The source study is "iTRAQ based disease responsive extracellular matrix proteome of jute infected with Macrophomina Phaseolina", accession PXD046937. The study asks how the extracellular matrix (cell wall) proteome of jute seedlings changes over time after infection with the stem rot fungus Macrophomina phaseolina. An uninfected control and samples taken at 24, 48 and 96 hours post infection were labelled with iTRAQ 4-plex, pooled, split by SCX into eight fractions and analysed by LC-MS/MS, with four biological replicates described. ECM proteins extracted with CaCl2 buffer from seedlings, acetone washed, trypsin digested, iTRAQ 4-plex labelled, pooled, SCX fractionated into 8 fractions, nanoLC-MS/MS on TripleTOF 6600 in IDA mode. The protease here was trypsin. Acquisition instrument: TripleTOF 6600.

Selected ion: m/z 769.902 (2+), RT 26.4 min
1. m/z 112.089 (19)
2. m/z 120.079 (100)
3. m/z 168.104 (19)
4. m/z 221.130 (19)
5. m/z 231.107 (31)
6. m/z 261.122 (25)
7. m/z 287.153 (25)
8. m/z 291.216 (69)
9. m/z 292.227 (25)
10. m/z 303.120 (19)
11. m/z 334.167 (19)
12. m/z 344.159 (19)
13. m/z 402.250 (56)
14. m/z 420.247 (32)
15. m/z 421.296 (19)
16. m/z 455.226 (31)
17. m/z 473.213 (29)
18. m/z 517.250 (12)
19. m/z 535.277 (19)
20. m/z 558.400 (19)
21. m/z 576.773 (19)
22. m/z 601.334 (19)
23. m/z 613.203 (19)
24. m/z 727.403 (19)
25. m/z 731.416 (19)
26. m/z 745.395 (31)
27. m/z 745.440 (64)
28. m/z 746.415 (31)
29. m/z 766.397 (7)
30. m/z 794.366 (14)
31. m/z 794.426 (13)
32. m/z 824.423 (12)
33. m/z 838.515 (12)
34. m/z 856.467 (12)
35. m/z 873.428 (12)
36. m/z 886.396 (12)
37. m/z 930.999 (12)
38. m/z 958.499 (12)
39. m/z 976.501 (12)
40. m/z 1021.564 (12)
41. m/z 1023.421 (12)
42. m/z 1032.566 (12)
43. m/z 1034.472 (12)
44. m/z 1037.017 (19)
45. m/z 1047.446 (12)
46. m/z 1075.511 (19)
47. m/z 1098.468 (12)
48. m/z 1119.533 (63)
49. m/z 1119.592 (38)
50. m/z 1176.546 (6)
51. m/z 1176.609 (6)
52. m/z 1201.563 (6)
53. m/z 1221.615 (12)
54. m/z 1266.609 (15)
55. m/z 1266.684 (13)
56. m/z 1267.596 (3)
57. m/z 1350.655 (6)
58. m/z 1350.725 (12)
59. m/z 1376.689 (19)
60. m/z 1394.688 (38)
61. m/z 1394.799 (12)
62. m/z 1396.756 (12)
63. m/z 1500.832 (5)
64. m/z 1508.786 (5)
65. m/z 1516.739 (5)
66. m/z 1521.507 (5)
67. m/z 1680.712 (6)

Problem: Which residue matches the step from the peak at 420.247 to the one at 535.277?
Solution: With a residue mass of 115.027, aspartate (D) matches the gap of 115.030.

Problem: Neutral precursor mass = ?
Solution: 1537.789 Da, found by subtracting 1.00728 from the m/z and multiplying the difference by 2.

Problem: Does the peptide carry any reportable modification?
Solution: Yes, this peptide has acetylation on the N-terminus and an iTRAQ 4-plex tag on K11.

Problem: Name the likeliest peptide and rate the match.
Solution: [+42.0106]-AFTEFRPLDEK[+144.1021] [0.99]

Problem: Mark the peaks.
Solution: 291.216 -> y(1) +K[+144.1021]; 420.247 -> y(2) +E; 535.277 -> y(3) +D; 745.440 -> y(5) +PL; 261.122 -> b(2) +[+42.0106]-AF; 794.366 -> b(6); 1119.533 -> b(9) +PLD; 402.250 -> y(2)-H2O; 517.250 -> y(3)-H2O; 727.403 -> y(5)-H2O; 344.159 -> b(3)-H2O; 473.213 -> b(4)-H2O; 873.428 -> b(7)-H2O; 334.167 -> a(3); 120.079 -> imm. F